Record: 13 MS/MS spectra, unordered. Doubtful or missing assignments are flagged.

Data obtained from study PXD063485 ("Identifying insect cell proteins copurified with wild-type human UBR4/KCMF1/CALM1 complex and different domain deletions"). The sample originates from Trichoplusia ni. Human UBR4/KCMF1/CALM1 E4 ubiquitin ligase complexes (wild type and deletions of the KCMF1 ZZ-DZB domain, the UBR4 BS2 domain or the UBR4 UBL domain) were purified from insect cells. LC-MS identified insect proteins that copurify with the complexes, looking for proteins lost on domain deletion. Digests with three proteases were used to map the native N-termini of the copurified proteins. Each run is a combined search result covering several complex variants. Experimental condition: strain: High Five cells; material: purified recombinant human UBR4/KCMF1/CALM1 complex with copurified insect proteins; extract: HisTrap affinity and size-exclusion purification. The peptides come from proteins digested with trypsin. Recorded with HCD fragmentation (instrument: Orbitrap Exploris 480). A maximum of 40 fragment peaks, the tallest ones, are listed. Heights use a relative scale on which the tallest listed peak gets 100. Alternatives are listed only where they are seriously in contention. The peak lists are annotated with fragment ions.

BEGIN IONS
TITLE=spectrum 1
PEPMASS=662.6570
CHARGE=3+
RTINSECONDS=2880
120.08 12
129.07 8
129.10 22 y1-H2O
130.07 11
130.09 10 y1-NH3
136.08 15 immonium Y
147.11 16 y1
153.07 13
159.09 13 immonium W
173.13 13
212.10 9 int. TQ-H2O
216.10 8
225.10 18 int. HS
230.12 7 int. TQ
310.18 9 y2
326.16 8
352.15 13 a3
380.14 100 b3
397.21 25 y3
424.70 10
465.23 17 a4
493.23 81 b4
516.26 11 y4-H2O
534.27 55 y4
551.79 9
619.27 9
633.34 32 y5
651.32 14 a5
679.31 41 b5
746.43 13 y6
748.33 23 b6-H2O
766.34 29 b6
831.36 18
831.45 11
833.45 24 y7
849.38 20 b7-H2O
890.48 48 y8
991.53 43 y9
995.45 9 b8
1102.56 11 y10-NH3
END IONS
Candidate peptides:
- C[+39.9949]VHIWSTQTGSLVHSYK (70%)

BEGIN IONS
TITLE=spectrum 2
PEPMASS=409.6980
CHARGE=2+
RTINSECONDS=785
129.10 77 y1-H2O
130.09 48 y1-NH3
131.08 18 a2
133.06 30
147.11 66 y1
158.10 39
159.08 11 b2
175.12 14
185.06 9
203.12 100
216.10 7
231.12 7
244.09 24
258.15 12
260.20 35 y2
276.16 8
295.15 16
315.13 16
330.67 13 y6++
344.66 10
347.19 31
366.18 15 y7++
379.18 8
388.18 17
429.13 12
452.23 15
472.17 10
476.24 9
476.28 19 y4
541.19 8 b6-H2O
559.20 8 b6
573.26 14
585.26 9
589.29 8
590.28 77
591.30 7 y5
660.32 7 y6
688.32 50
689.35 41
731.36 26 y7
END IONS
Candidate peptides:
- SAS[-18.0106]DSEIK (85%)
Protein match: DnaJ homolog subfamily A member 2-like (LOC113501015, A0A7E5WAV9); Residues: 15-22; Residues the ladder does not order: S5-E6

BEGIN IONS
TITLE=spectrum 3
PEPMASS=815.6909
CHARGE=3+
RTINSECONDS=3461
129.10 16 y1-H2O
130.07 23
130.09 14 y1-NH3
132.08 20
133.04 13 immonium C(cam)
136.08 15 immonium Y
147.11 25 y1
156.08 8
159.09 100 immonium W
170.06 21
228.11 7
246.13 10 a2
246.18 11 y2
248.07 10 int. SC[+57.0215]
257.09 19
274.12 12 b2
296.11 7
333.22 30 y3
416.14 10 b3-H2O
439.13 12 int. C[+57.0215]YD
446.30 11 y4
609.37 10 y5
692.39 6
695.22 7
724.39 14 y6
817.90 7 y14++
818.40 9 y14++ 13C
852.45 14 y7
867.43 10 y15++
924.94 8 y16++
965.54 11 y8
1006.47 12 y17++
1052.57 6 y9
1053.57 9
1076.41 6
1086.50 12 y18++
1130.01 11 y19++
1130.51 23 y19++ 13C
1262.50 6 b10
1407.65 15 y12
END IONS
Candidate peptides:
- WSC[+57.0215]YDVQVSDMSLQDYISVK + a sodium ion in place of a proton (+21.982 Da) (site open) (90%)

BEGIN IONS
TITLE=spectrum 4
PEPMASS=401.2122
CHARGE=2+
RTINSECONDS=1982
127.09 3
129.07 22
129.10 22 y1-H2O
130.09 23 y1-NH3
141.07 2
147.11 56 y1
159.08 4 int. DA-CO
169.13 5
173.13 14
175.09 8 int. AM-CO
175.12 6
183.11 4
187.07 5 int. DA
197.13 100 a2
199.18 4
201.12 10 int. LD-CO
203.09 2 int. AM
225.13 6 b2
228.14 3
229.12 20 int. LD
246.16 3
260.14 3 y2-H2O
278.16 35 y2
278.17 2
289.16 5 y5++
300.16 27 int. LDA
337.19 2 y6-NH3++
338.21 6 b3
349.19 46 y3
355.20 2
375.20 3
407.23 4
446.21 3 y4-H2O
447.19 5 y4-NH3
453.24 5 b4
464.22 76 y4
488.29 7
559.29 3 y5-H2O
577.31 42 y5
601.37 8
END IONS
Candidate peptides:
- [-18.0106]-EILDAMK (75%)

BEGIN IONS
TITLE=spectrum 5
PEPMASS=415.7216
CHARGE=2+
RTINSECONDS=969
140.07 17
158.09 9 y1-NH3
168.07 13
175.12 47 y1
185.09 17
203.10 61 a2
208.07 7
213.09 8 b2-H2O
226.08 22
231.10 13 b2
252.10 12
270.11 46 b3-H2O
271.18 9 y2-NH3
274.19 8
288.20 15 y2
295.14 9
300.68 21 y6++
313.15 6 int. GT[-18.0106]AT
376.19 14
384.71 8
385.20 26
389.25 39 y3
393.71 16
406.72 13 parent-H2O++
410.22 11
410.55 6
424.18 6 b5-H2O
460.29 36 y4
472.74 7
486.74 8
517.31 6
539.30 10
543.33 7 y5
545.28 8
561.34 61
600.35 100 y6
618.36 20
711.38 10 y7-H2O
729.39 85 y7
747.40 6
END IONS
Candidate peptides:
- TEGT[-18.0106]ATIR (55%)
- TE[-18.0106]GTATIR (15%)
- T[-18.0106]EGTATIR (5%)

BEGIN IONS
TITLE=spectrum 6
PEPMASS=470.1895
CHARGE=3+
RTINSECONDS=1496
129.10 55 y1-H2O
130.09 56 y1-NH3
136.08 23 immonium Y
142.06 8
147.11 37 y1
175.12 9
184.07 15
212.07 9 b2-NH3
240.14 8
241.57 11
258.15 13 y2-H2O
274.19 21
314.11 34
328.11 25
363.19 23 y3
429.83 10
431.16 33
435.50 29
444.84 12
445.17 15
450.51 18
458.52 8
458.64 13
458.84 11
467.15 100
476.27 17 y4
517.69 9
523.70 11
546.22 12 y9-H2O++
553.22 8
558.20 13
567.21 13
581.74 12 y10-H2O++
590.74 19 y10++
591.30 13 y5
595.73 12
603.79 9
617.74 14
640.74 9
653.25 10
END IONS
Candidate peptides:
- NNASTEYDLSEK, carrying a calcium ion in place of two protons (+37.947 Da) at an undetermined site (40%)

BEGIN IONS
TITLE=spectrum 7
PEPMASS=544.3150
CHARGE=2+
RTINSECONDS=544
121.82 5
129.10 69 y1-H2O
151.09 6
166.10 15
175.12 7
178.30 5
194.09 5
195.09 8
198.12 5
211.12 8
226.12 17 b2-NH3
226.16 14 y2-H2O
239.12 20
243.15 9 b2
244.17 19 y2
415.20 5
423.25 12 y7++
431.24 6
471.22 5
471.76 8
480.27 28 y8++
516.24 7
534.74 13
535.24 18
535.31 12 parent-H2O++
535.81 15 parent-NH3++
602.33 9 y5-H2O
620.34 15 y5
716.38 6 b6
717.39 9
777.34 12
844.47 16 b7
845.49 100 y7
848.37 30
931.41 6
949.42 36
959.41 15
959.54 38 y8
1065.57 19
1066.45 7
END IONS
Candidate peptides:
- KNPKPEKPK with a sodium ion in place of a proton (+21.982 Da); the site is not settled (90%)
Protein match: Large ribosomal subunit protein eL6 (LOC113503104, A0A7E5WJ27); Residues: 58-66

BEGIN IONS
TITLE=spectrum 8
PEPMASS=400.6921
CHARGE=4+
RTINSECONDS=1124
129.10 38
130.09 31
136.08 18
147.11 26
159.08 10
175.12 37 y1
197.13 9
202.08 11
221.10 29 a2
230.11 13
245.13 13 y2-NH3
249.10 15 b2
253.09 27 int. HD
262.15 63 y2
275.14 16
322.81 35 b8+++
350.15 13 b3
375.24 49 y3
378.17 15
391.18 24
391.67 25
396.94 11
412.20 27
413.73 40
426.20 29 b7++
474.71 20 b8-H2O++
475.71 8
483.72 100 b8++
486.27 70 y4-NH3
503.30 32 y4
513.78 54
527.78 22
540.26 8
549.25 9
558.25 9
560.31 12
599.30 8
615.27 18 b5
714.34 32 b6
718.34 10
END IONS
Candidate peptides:
- [-18.0106]-EHTHQVHDMQLSR (70%)

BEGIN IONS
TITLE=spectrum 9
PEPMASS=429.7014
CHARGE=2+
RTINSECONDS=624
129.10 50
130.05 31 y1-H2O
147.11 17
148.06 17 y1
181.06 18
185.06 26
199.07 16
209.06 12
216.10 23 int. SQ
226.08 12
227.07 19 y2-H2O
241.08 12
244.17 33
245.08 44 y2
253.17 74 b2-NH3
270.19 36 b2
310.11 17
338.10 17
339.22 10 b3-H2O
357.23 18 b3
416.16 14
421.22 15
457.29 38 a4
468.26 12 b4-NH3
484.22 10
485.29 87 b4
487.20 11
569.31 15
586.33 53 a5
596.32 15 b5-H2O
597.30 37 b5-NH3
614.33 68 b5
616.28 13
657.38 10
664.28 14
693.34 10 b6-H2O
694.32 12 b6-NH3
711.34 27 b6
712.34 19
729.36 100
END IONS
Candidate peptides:
- LRSQEN[-17.0265]E (90%)
Protein match: 60S ribosomal protein L32 (LOC113505587, A0A7E5WVI9); Residues: 128-134; Residues the ladder does not order: L1-R2

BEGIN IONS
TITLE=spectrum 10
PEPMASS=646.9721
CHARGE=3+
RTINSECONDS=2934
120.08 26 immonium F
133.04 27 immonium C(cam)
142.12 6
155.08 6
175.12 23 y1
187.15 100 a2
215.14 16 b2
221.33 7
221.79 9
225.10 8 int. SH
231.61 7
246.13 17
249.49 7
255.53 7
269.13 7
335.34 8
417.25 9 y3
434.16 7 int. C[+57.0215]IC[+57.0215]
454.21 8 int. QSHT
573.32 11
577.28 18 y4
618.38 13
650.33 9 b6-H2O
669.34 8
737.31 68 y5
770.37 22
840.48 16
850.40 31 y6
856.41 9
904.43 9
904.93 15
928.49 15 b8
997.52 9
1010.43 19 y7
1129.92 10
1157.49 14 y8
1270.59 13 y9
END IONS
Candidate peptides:
- TIQSHTLFC[+57.0215]IC[+57.0215]C[+57.0215]LER via the M+1 peak (99%)
Protein match: Uncharacterized protein LOC113508980 isoform X1 (LOC113508980, A0A7E5X457); Residues: 21-35; Residues the ladder does not order: T1-I2, Q3-T6, L13-E14

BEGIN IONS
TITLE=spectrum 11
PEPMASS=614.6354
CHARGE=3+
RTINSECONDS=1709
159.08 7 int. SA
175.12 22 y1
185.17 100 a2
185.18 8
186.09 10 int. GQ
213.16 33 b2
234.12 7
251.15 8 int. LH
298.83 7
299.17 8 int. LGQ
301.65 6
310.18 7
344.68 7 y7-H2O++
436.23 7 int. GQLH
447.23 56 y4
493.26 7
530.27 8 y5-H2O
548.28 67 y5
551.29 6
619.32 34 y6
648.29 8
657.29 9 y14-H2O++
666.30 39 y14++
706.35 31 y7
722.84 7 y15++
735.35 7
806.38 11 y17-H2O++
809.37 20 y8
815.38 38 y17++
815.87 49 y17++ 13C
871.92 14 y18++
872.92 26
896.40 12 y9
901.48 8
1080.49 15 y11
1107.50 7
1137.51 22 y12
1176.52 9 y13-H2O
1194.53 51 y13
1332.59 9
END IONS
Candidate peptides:
- VLGQLHGGPSSCSATGTNR (99%)
Protein match: Protease 1 (P15636); Residues: 410-428; Residues the ladder does not order: G3-Q4, P9-S10, G16-N18

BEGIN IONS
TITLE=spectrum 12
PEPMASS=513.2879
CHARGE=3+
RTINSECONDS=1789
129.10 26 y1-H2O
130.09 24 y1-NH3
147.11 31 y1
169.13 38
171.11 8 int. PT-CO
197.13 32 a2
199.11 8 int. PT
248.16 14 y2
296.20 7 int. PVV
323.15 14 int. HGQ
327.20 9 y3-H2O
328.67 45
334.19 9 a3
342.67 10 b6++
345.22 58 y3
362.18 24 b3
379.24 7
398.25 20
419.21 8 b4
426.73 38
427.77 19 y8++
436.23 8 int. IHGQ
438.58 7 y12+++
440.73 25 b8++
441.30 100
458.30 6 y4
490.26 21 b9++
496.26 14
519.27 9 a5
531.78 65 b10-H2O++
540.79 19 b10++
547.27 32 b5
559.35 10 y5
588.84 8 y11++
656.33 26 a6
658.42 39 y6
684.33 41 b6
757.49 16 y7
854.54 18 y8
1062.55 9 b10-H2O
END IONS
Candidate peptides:
- [-18.0106]-EIHGQHPVVTLPTK (70%)

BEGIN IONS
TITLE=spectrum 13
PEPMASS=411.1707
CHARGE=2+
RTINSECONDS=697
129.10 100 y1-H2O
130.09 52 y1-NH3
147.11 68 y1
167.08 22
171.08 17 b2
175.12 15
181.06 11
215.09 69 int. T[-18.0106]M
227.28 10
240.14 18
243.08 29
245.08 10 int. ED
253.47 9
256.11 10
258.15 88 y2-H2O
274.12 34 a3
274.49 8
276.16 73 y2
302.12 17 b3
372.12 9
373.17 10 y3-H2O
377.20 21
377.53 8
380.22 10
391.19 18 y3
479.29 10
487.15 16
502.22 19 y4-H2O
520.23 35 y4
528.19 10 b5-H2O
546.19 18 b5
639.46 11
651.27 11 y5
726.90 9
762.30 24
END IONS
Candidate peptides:
- ST[-18.0106]MEDEK (60%)
- S[-18.0106]TMEDEK (30%)